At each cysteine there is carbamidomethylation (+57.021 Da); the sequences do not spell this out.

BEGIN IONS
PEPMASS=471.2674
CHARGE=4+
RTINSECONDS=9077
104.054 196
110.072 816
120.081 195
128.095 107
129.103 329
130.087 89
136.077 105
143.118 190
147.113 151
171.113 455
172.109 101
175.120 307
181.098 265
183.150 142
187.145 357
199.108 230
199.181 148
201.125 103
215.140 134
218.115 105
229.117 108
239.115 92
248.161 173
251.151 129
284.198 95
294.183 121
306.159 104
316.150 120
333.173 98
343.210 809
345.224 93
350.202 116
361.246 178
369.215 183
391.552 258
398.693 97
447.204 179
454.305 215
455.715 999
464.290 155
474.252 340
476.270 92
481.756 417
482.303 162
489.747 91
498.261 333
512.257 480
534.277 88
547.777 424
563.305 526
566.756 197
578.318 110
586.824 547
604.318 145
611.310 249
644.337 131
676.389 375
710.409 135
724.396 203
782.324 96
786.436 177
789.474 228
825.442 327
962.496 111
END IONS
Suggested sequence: PTLGLIDPLHTLHMPAR (confident, 99%)
PTMs: none
Matched intensity: 52%
Protein match: Hydroxyacid-oxoacid transhydrogenase, mitochondrial (ADHFE1, Q8IWW8)
Residues: 218-234
Species: Homo sapiens
Neutral mass: 1881.040 Da
Order not shown by the fragments: P1-T2, L3-G4, P8-L9, P15-A16
Annotation: 175.120 -> y1 +R; 343.210 -> y3 +PA; 172.109 -> y3++; 474.252 -> y4 +M; 611.310 -> y5 +H; 306.159 -> y5++; 724.396 -> y6 +L; 825.442 -> y7 +T; 962.496 -> y8 +H; 481.756 -> y8++; 586.824 -> y10++ +PL; 391.552 -> y10+++; 644.337 -> y11++ +D; 199.108 -> b2 +PT; 369.215 -> b4 +LG; 482.303 -> b5 +L; 710.409 -> b7 +ID; 229.117 -> y4-NH3++; 181.098 -> b2-H2O; 294.183 -> b3-H2O; 464.290 -> b5-H2O; 171.113 -> a2; 284.198 -> a3; 454.305 -> a5; 187.145 -> int. TL-CO; 215.140 -> int. TL; 239.115 -> int. HT; 251.151 -> int. LH; 104.054 -> immonium M; 110.072 -> immonium H

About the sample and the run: The origin of the sample is Homo sapiens. The digesting enzyme was trypsin. These are HCD spectra.